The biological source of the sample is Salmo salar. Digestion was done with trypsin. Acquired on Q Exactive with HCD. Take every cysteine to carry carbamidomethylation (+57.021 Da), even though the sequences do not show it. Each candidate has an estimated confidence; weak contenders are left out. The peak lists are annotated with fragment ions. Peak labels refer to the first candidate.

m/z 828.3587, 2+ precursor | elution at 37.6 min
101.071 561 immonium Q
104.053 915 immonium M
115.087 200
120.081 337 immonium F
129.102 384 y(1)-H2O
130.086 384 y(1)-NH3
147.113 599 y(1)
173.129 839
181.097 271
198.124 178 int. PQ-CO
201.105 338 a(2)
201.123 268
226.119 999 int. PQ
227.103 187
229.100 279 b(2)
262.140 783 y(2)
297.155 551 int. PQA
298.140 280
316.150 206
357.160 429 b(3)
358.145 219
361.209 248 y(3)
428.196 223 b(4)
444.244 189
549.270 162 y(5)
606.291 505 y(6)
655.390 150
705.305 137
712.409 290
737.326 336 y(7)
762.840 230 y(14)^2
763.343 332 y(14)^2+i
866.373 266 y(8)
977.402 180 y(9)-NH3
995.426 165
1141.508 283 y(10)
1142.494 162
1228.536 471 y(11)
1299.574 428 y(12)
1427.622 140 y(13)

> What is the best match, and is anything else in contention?
MPQASFQEMGGMVDK
P(correct): 90%

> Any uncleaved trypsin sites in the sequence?
None.

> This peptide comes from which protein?
Albumin 1 (alb1, P21848), residues 241 to 255.

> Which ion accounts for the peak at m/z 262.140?
You are looking at y(2) at m/z 262.140, which corresponds to the last 2 residues (DK), charge 1+.

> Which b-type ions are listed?
b2, b3 and b4.